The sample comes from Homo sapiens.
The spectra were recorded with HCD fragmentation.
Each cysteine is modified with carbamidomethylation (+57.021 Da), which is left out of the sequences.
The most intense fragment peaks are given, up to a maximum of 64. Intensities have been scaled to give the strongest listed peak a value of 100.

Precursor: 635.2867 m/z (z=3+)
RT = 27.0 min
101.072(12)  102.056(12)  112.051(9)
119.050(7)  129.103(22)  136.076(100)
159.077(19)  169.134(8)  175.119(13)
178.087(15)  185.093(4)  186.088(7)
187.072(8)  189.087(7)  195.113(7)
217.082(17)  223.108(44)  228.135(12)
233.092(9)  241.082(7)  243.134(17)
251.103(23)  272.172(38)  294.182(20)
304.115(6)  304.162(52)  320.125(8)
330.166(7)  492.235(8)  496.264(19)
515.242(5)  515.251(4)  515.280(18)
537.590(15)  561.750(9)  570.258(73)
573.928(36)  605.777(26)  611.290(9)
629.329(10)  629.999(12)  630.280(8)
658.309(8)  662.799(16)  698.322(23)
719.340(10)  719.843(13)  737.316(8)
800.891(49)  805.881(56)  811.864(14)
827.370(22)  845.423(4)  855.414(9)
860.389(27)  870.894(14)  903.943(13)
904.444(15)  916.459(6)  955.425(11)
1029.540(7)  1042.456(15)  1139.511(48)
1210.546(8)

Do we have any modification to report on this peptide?
None to report.

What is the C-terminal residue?
Arginine, R.

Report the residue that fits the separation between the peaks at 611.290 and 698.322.
The gap comes to 87.032. The residue that fits is serine (S), residue mass 87.032.

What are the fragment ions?
m/z 175.119: y1 +R
m/z 272.172: y2 +P
m/z 496.264: y4 +SH
m/z 611.290: y5 +D
m/z 698.322: y6 +S
m/z 827.370: y7 +E
m/z 955.425: y8 +Q
m/z 1042.456: y9 +S
m/z 1139.511: y10 +P
m/z 570.258: y10++
m/z 1210.546: y11 +A
m/z 605.777: y11++
m/z 662.799: y12++ +N
m/z 719.340: y13++ +L
m/z 870.894: y16++ +SSE
m/z 251.103: b2 +YS
m/z 561.750: y10-NH3++
m/z 233.092: b2-H2O
m/z 320.125: b3-H2O
m/z 223.108: a2
m/z 185.093: PS internal
m/z 186.088: NA internal
m/z 189.087: SE-CO internal
m/z 217.082: SE internal
m/z 228.135: LN internal
m/z 243.134: EL internal
m/z 304.115: SSE internal
m/z 330.166: SEL internal
m/z 101.072: immonium Q
m/z 102.056: immonium E
m/z 136.076: immonium Y
m/z 719.843: y13++ iso1

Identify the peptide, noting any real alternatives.
YSSELNAPSQESDSHPR
How sure: 99%

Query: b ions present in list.
b2.